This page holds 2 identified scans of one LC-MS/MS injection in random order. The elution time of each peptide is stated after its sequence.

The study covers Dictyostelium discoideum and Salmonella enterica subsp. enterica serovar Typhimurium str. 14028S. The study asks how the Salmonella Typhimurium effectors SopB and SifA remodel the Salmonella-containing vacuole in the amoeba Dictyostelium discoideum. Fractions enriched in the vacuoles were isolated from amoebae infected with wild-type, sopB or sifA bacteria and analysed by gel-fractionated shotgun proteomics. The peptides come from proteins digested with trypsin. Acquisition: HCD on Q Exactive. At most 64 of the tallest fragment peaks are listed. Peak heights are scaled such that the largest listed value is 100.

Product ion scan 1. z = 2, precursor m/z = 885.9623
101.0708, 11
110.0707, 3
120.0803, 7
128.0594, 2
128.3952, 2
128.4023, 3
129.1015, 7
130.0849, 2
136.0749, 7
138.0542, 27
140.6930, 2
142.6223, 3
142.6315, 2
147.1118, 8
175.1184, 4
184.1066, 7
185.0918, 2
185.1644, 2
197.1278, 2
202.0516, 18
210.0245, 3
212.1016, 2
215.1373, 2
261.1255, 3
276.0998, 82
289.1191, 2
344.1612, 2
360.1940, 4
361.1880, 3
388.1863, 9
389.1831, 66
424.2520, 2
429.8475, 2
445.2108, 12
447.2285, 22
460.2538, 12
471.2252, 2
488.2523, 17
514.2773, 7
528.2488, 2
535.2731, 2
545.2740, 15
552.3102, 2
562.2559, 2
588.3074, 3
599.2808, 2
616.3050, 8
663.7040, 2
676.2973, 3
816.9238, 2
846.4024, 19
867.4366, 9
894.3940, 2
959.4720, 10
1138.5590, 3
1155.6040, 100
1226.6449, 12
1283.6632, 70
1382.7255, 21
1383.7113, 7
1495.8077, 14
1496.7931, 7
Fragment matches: 175.1184 y1+; 360.1940 y4+; 447.2285 y5+; 562.2559 y6+; 676.2973 y7+; 846.4024 y9+; 959.4720 y10+; 1155.6040 y12+; 1226.6449 y13+; 1283.6632 y14+; 1382.7255 y15+; 1495.8077 y16+; 276.0998 b2+; 389.1831 b3+; 488.2523 b4+; 545.2740 b5+; 616.3050 b6+; 212.1016 b2-CH4SO+; 424.2520 b4-CH4SO+; 552.3102 b6-CH4SO+; 101.0708 a1+; 361.1880 a3+; 460.2538 a4+; 197.1278 internal-PV; 261.1255 internal-M[+15.9949]L
Hits:
* [+57.0215]-AM[+15.9949]LVGAPVIGLNDSGGAR (0.85)
Recorded at 15.0 min

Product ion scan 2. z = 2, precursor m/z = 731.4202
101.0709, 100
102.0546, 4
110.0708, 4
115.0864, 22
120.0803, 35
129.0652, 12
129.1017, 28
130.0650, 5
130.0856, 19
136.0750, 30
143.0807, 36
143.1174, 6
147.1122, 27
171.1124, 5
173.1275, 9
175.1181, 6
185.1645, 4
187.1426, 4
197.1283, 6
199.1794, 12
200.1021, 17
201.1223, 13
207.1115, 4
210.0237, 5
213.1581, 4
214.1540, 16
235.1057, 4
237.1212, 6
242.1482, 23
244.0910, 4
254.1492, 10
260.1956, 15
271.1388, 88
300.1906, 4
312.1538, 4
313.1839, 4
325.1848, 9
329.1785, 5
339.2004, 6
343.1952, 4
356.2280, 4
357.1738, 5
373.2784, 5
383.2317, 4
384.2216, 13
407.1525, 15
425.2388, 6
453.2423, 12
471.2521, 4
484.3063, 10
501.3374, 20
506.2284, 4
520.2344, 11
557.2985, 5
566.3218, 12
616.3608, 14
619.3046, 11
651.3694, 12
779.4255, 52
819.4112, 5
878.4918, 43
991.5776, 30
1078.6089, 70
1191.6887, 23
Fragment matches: 147.1122 y1+; 260.1956 y2+; 373.2784 y3+; 501.3374 y4+; 616.3608 y5+; 779.4255 y6+; 878.4918 y7+; 991.5776 y8+; 1078.6089 y9+; 1191.6887 y10+; 143.0807 b2+; 271.1388 b3+; 384.2216 b4+; 471.2521 b5+; 129.1017 y1-H2O+; 130.0856 y1-NH3+; 484.3063 y4-NH3+; 651.3694 y11-H2O++; 453.2423 b5-H2O+; 566.3218 b6-H2O+; 115.0864 a2+; 356.2280 a4+; 173.1275 internal-LS-CO; 185.1645 internal-LV-CO; 200.1021 internal-AQ; 201.1223 internal-LS; 213.1581 internal-LV; 214.1540 internal-QL-CO; 242.1482 internal-QL; 244.0910 internal-N[+0.9840]Q; 300.1906 internal-SLV; 313.1839 internal-AQL; 329.1785 internal-QLS; 357.1738 internal-N[+0.9840]QL; 407.1525 internal-YN[+0.9840]Q; 520.2344 internal-YN[+0.9840]QL; 101.0709 Imm-Q; 136.0750 Imm-Y
Hits:
* AAQLSLVYN[+0.9840]QLIK (0.98)
Recorded at 18.1 min